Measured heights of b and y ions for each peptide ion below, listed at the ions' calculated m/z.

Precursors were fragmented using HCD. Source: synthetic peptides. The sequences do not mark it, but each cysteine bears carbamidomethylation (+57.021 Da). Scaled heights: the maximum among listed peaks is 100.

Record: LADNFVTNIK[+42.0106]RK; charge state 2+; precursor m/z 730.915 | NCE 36
147.113 <40> [y1]
185.128 <23> [b2]
300.155 <31> [b3]
303.214 <7> [y2]
473.319 <10> [y3]
561.267 <8> [b5]
581.341 <7> [y9(2+)]
586.404 <7> [y4]
674.373 <8> [y11(2+)]
700.446 <26> [y5]
801.494 <100> [y6]
900.562 <66> [y7]
1047.631 <28> [y8]
1161.674 <11> [y9]
1276.701 <24> [y10]

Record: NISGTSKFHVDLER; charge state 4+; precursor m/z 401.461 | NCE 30
175.119 <44> [y1]
228.134 <7> [b2]
304.162 <21> [y2]
316.174 <3> [y5(2+)]
384.704 <26> [y6(2+)]
411.219 <11> [y10(3+)]
417.246 <56> [y3]
430.226 <21> [y11(3+)]
458.238 <23> [y7(2+)]
459.237 <62> [y12(3+)]
522.285 <13> [y8(2+)]
532.273 <100> [y4]
565.801 <32> [y9(2+)]
616.325 <23> [y10(2+)]
631.341 <56> [y5]
644.836 <20> [y11(2+)]
688.352 <12> [y12(2+)]
768.400 <28> [y6]
915.468 <23> [y7]

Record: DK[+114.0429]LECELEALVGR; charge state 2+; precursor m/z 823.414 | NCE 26
175.119 <5> [y1]
232.140 <71> [y2]
331.209 <44> [y3]
358.172 <47> [b2]
444.293 <29> [y4]
471.256 <56> [b3]
515.330 <32> [y5]
600.299 <30> [b4]
644.373 <33> [y6]
757.457 <25> [y7]
765.901 <36> [y12(2+)]
886.499 <26> [y8]
889.372 <12> [b6]
1002.456 <20> [b7]
1046.530 <83> [y9]
1131.499 <19> [b8]
1175.573 <100> [y10]
1202.536 <18> [b9]
1288.657 <100> [y11]
1315.620 <26> [b10]
1414.688 <29> [b11]
1471.710 <3> [b12]

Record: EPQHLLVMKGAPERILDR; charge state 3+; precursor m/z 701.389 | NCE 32
175.119 <69> [y1]
227.103 <2> [b2]
290.146 <2> [y2]
336.711 <7> [y5(2+)]
355.161 <4> [b3]
403.230 <2> [y3]
449.759 <5> [y7(2+)]
485.277 <3> [y8(2+)]
492.220 <5> [b4]
513.788 <14> [y9(2+)]
516.314 <3> [y4]
577.836 <11> [y10(2+)]
605.304 <5> [b5]
643.356 <38> [y11(2+)]
692.890 <56> [y12(2+)]
718.388 <3> [b6]
749.432 <100> [y13(2+)]
805.974 <67> [y14(2+)]
874.504 <33> [y15(2+)]
898.510 <2> [y7]
938.533 <9> [y16(2+)]
964.525 <3> [b17(2+)]
1026.569 <1> [y9]

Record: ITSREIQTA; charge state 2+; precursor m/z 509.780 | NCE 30
191.103 <82> [y2]
215.139 <29> [b2]
294.161 <2> [b5(2+)]
319.161 <5> [y3]
350.703 <5> [b6(2+)]
414.732 <18> [b7(2+)]
458.272 <5> [b4]
465.256 <13> [b8(2+)]
587.315 <19> [b5]
700.399 <55> [b6]
804.421 <42> [y7]
828.457 <100> [b7]
905.469 <33> [y8]
929.505 <4> [b8]

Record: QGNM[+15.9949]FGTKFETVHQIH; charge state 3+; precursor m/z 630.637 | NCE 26
156.077 <100> [y1]
186.087 <7> [b2]
267.643 <18> [y4(2+)]
269.161 <18> [y2]
300.130 <4> [b3]
317.177 <4> [y5(2+)]
367.701 <11> [y6(2+)]
397.219 <11> [y3]
505.756 <14> [y8(2+)]
534.278 <39> [y4]
569.804 <7> [y9(2+)]
620.328 <7> [y10(2+)]
633.347 <14> [y5]
648.838 <43> [y11(2+)]
722.373 <32> [y12(2+)]
734.394 <18> [y6]
747.346 <7> [b13(2+)]
795.890 <7> [y13(2+)]
811.375 <11> [b14(2+)]
852.912 <11> [y14(2+)]
863.437 <14> [y7]
867.917 <11> [b15(2+)]
881.422 <14> [y15(2+)]
1010.505 <14> [y8]

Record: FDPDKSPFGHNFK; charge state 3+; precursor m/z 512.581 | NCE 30
147.113 <10> [y1]
263.103 <42> [b2]
273.145 <4> [y4(2+)]
294.181 <6> [y2]
301.656 <1> [y5(2+)]
408.224 <12> [y3]
423.716 <10> [y7(2+)]
467.233 <4> [y8(2+)]
531.280 <22> [y9(2+)]
545.283 <5> [y4]
564.759 <6> [b10(2+)]
588.793 <16> [y10(2+)]
602.305 <21> [y5]
637.320 <100> [y11(2+)]
690.309 <2> [b6]
694.833 <11> [y12(2+)]
749.373 <9> [y6]
787.362 <1> [b7]
846.426 <49> [y7]
933.458 <28> [y8]
1061.553 <5> [y9]
1176.580 <3> [y10]